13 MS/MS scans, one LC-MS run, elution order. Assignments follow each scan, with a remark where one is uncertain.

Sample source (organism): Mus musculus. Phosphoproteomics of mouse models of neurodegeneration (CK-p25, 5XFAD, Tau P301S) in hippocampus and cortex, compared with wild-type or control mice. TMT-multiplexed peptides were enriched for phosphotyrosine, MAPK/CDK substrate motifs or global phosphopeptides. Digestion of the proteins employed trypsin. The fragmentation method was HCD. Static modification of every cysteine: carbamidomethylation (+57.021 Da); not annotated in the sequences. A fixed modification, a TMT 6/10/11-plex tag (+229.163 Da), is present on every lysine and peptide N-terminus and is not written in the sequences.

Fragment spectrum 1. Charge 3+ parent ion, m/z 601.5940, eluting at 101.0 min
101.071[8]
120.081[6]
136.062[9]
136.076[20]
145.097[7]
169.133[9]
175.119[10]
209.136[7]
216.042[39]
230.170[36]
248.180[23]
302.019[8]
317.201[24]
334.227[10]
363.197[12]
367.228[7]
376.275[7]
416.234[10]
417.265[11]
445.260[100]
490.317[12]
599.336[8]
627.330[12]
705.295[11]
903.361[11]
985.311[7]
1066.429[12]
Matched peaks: imm Q 101.07, imm Y 136.08, y1 175.12, imm Y(ph) 216.04, intact tag 230.17, b1 317.20, y3 363.20, a2 417.27, b2 445.26, y5 705.30, y7-H2O 903.36
Sequence: SQPPY[Phospho]TDY[Phospho]VSTR
Assignment confidence: tentative, 45%
Runners-up: SQPPYT[Phospho]DY[Phospho]VSTR - tentative, 45%

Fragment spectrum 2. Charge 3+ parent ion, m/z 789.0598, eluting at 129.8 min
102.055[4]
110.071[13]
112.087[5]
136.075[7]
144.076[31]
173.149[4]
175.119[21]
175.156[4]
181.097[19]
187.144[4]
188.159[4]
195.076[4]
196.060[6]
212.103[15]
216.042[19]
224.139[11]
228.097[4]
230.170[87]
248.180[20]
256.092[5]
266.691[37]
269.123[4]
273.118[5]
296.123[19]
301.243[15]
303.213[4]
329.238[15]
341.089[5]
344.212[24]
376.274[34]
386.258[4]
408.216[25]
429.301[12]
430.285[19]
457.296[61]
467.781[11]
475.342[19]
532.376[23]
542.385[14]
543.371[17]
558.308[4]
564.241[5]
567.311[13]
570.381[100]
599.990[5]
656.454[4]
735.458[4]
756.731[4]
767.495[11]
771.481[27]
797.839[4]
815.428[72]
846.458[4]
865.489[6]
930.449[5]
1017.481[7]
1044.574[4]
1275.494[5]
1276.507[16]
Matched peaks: imm E 102.06, imm R-NH3 112.09, imm Y 136.08, y1 175.12, imm Y(ph) 216.04, intact tag 230.17, y2 2+ 266.69, a1 301.24, b1 329.24, b2 430.29, y2 532.38, b3 543.37, b4 656.45, b5 771.48, y11 2+ 797.84, b8 1044.57
Sequence: VTLLDGSEY[Phospho]GCDVDKR
Assignment confidence: confident, 98%
Chemical formula: C92[13C]8H164N23[15N]2O36PS; Monoisotopic mass: 2364.1438 Da; Error: +5.8 ppm; Residues the ladder does not order: G6-E8, Y9-D14

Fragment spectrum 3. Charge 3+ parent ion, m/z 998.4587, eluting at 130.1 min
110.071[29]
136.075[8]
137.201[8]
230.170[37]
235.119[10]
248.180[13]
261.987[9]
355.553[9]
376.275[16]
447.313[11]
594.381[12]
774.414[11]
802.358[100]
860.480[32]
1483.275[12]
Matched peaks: imm H 110.07, imm Y 136.08, intact tag 230.17, internal PH 235.12, y1 376.28, y2 447.31, y3 594.38, b4 802.36, y5 860.48
Sequence: TY[Phospho]IDPHTY[Phospho]EDPNQAVHEFAK
Assignment confidence: leaning, 75%
Runners-up: TY[Phospho]IDPHT[Phospho]YEDPNQAVHEFAK - doubtful, 10%

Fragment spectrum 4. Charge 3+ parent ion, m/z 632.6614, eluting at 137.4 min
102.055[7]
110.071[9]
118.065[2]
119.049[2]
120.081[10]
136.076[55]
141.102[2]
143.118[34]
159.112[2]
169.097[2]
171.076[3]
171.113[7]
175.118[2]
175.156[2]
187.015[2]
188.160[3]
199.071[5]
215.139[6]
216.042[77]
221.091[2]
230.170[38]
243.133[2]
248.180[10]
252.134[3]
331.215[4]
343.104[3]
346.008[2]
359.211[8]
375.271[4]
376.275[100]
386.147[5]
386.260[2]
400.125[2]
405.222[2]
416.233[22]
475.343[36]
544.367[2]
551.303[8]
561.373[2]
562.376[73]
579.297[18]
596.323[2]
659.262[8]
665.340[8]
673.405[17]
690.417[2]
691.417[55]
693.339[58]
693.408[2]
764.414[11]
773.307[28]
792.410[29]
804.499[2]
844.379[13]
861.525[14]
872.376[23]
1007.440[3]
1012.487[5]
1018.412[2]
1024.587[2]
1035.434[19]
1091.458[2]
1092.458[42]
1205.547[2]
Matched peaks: imm E 102.06, imm Y 136.08, internal GI-CO 143.12, internal GI 171.11, internal IE-CO 215.14, imm Y(ph) 216.04, internal YG 221.09, intact tag 230.17, internal IE 243.13, a1 331.22, b1 359.21, y1 376.28, b2 416.23, y2 475.34, y3-H2O 544.37, y3 562.38, b3 659.26, y4-H2O 673.41, y4 691.42, b4 773.31, y5 804.50, a5 844.38, y6 861.53, b5 872.38, a6 1007.44, b6-NH3 1018.41, y7 1024.59, b6 1035.43, b7 1092.46, b8 1205.55
Sequence: EGY[Phospho]NVYGIESVK
Assignment confidence: leaning, 75%
Runners-up: EGYNVY[Phospho]GIESVK - doubtful, 25%

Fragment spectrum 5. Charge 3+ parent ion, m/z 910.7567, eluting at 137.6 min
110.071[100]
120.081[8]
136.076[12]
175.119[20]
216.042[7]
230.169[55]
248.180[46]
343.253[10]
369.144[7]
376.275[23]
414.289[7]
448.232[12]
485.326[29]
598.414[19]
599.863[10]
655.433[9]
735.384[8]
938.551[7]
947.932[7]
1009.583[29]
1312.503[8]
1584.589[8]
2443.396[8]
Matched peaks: imm H 110.07, imm F 120.08, imm Y 136.08, y1 175.12, imm Y(ph) 216.04, intact tag 230.17, b1 343.25, b2 414.29, y3 448.23, b3 485.33, b4 598.41, b5 655.43, b8 938.55, b9 1009.58, y12 1584.59
Sequence: LAALGPEGAHGDTTFEY[Phospho]QDLCR
Assignment confidence: leaning, 80%
Runners-up: LAALGPEGAHGDT[Phospho]TFEYQDLCR - doubtful, 5%

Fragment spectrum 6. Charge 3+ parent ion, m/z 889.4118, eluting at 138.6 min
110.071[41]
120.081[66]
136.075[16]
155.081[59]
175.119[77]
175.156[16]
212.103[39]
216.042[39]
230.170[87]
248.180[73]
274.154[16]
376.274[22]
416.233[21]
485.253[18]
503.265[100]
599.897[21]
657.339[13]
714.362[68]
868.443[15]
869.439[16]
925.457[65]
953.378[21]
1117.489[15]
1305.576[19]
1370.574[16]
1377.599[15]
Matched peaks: imm F 120.08, imm Y 136.08, internal PG 155.08, y1 175.12, internal PGG 212.10, imm Y(ph) 216.04, intact tag 230.17, b2 416.23, b3-H2O 485.25, b3 503.27, b5 657.34, b6 714.36, b8 868.44, b8 13C 869.44, b9 925.46, y7 953.38, y9-CH4SO 1117.49, y11-CH4SO 1305.58
Sequence: DASPGGPGGPGFASTDISM[Oxidation]Y[Phospho]TLSR
Assignment confidence: leaning, 70%
Runners-up: DASPGGPGGPGFASTDISM[Oxidation]YT[Phospho]LSR - doubtful, 5%; DASPGGPGGPGFASTDIS[Phospho]M[Oxidation]YTLSR - doubtful, 5%; DASPGGPGGPGFASTDISM[Oxidation]YTLS[Phospho]R - doubtful, 5%

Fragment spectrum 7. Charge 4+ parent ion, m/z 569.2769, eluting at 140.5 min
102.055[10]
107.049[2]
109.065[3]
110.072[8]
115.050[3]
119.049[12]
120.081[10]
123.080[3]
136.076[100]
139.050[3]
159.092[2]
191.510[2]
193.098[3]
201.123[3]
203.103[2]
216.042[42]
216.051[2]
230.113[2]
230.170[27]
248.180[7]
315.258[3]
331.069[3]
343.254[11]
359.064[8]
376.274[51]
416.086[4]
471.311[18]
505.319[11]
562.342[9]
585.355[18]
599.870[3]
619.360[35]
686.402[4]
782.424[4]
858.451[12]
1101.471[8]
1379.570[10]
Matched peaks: imm E 102.06, internal GG 115.05, imm Y 136.08, imm Y(ph) 216.04, intact tag 230.17, a1 315.26, internal DY[Phospho]-CO 331.07, b1 343.25, internal DY[Phospho] 359.06, y1 376.27, internal GDY[Phospho] 416.09, b2 471.31, y2 505.32, y3 562.34, b3 585.36, y4 619.36, b4 686.40, y5 782.42, b6 858.45, b7 1101.47, b9 1379.57
Sequence: IQNTGDY[Phospho]YDLYGGEK
Assignment confidence: fairly confident, 85%
Runners-up: IQNTGDYY[Phospho]DLYGGEK - doubtful, 15%
Chemical formula: C93[13C]8H151N20[15N]2O35P; Monoisotopic mass: 2273.0659 Da; Error: +5.5 ppm; Residues the ladder does not order: G5-D6, Y8-D9

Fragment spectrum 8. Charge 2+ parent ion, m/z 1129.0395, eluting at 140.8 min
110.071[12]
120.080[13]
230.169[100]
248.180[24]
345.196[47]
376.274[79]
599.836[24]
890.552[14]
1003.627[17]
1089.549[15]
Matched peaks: intact tag 230.17, b1 345.20, y1 376.27, y6 890.55, y7 1003.63
Sequence: DYCNNY[Phospho]DLTSLNVK
Assignment confidence: tentative, 55%
Runners-up: DY[Phospho]CNNYDLTSLNVK - doubtful, 35%

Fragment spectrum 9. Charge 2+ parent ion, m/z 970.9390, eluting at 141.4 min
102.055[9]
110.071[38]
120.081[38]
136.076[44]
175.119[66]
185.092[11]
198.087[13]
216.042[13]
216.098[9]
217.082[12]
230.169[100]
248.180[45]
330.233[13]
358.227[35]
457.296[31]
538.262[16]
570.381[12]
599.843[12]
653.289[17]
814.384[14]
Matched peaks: imm F 120.08, imm Y 136.08, y1 175.12, imm Y(ph) 216.04, internal TD 217.08, intact tag 230.17, a1 330.23, b1 358.23, b2 457.30, y4 538.26, b3 570.38, y5 653.29
Sequence: QVICVY[Phospho]TDDFTDR
Assignment confidence: fairly confident, 90%
Runners-up: QVICVYT[Phospho]DDFTDR - doubtful, 5%
Chemical formula: C78[13C]4H127N19[15N]O30PS; Monoisotopic mass: 1939.8590 Da; Error: +2.3 ppm; Residues the ladder does not order: C4-D8, F10-D12

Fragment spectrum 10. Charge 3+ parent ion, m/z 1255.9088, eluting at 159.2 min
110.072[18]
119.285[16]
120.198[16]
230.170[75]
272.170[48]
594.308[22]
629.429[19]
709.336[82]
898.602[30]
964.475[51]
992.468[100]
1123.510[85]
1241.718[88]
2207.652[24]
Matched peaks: intact tag 230.17, y2 272.17, y3 629.43, b5 709.34, y6 898.60, a7 964.48, b7 992.47, b8 1123.51, y9 1241.72
Sequence: SMSSSPWMPQDGFDPSDY[Phospho]AEPMDAVVKPR
Assignment confidence: leaning, 70%
Runners-up: SMSSSPWMPQDGFDPS[Phospho]DYAEPMDAVVKPR - doubtful, 20%

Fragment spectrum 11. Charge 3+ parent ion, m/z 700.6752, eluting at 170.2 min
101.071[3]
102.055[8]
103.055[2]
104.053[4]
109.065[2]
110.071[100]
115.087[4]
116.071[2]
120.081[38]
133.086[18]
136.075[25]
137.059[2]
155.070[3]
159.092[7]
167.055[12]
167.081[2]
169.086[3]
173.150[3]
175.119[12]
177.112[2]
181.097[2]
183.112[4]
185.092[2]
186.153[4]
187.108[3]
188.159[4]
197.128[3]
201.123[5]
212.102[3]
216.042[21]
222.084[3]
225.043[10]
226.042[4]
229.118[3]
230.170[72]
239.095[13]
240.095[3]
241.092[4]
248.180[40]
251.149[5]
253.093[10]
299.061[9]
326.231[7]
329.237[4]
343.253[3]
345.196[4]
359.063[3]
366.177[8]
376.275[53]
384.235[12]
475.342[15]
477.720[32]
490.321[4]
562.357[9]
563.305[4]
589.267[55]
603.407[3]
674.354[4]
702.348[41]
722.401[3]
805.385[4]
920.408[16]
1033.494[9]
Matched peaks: imm E 102.06, imm H 110.07, imm Y 136.08, imm W 159.09, internal DL-CO 201.12, imm Y(ph) 216.04, internal DL 229.12, intact tag 230.17, internal LH 251.15, internal HD 253.09, b1 345.20, internal DY[Phospho] 359.06, internal DLH 366.18, y1 376.28, b6 2+ 477.72, y2 562.36, b3 589.27, a4 674.35, b4 702.35, y3 805.39, y4 920.41, y5 1033.49
Sequence: DEDLHDILDY[Phospho]WK
Assignment confidence: confident, 99%
Chemical formula: C87[13C]8H141N18[15N]2O31P; Monoisotopic mass: 2099.0018 Da; Error: +0.9 ppm; Residues the ladder does not order: E2-D3, H5-D6

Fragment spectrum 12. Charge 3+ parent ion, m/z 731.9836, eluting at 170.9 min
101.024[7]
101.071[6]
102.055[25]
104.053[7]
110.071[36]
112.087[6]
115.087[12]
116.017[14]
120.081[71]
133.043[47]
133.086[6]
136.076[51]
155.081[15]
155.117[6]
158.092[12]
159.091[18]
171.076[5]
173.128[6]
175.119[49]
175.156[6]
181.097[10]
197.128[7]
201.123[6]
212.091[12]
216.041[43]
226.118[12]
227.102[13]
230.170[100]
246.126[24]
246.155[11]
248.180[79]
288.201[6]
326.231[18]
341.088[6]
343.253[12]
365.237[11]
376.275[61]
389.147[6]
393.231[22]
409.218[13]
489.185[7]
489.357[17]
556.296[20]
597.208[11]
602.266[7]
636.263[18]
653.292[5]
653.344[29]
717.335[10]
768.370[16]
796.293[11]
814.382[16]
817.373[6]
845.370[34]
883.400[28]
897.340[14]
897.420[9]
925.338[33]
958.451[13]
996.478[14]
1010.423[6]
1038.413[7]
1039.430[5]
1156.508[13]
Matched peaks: imm E 102.06, imm M 104.05, imm R-NH3 112.09, imm C(cam) 133.04, imm Y 136.08, y1-NH3 158.09, y1 175.12, imm Y(ph) 216.04, intact tag 230.17, y2 246.16, a1 365.24, internal CLD 389.15, b1 393.23, y3 409.22, b2 636.26, y5 653.34, y6 768.37, b3 796.29, y7 883.40, a4 897.34, b4 925.34, y8 996.48, a5 1010.42, b5 1038.41, y9 1156.51
Sequence: YY[Phospho]CELCLDDMLYAR
Assignment confidence: confident, 99%
Chemical formula: C90[13C]4H142N20[15N]O31PS3; Monoisotopic mass: 2192.9185 Da; Error: +4.8 ppm; Residues the ladder does not order: M10-L11

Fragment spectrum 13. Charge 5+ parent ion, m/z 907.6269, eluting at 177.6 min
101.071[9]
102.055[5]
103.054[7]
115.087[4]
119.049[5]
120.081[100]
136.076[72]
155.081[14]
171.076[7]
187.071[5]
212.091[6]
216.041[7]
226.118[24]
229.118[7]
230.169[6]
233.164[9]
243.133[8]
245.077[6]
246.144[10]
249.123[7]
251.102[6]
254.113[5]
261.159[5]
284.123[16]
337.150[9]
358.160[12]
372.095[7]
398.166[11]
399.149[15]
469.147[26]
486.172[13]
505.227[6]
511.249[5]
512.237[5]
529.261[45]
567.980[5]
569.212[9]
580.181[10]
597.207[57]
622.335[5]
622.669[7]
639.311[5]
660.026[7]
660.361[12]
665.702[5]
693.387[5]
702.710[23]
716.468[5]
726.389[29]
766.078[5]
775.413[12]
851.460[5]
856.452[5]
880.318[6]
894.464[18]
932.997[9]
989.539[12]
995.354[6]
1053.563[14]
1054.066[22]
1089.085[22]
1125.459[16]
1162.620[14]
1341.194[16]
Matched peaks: imm Q 101.07, imm E 102.06, imm F 120.08, imm Y 136.08, internal PG 155.08, internal GE 187.07, imm Y(ph) 216.04, internal PQ 226.12, y2-NH3 229.12, intact tag 230.17, internal FL-CO 233.16, internal LE 243.13, internal ED 245.08, y2 246.14, internal TF 249.12, internal FL 261.16, internal PGE 284.12, y3-NH3 358.16, internal QY[Phospho] 372.10, internal PGEN 398.17, internal PQY[Phospho] 469.15, internal FLED 505.23, y5-H2O 511.25, y5-NH3 512.24, y5 529.26, b10 3+ 567.98, internal PQY[Phospho]Q 597.21, b11 3+ 622.34, b11 3+ 13C 622.67, y6-H2O 639.31, b12 3+ 660.03, b12 3+ 13C 660.36, b13 3+ 702.71, b2 716.47, b14 3+ 726.39, b15 3+ 775.41, b10 2+ 851.46, b18 3+ 894.46, b11 2+ 933.00, b12 2+ 989.54, b13 2+ 1053.56, b13 2+ 13C 1054.07, b14 2+ 1089.09, y9 1125.46, b15 2+ 1162.62, b18 2+ 1341.19
Sequence: KEPEERPTFEYLQAFLEDYFTSTEPQY[Phospho]QPGENL
Assignment confidence: fairly confident, 85%
Chemical formula: C198[13C]8H300N43[15N]2O68P; Monoisotopic mass: 4533.1347 Da; Error: -8.1 ppm; Residues the ladder does not order: K1-E2, P3-E10, L16-D18, Y19-E24, P25-Q28, P29-E31, N32-L33